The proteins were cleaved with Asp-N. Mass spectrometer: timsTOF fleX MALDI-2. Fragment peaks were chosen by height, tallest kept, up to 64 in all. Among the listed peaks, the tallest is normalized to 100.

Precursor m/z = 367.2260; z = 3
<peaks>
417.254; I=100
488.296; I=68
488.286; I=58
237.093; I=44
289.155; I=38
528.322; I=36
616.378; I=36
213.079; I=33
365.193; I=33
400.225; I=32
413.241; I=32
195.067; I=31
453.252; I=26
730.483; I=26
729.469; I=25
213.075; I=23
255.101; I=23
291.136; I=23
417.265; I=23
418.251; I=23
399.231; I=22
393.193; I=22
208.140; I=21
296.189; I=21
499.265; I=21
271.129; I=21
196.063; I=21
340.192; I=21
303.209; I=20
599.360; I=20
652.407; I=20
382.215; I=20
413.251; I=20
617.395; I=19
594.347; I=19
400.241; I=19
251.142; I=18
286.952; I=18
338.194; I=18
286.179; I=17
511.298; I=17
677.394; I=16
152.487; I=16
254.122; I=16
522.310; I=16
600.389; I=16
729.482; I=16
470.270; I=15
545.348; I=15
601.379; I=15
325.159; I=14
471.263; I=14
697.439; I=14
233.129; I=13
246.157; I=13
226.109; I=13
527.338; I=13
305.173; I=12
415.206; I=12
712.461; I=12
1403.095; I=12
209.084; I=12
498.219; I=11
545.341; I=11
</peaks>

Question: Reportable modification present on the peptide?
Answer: No reportable modification.

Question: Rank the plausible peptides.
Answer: EQLIAKNRK (very strong)

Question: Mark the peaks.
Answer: y3 at 417.254 | y4-NH3 at 528.322 | y5 at 616.378 | y3-NH3 at 400.225 | y6 at 729.469 | b7(2+) at 399.231 | y2 at 303.209 | y5-NH3 at 599.360 | y4 at 545.348 | y4-H2O at 527.338

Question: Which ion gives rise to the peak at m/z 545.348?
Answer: m/z 545.348 is assigned as y4, that is, the last 4 residues (KNRK), charge 1+.

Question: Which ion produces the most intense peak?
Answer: The signal at m/z 417.254 corresponds to y3, namely the last 3 residues (NRK), charge 1+.

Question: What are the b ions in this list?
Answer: b7.

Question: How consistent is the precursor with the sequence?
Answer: Error +4.7 ppm vs. calculated m/z 367.2243.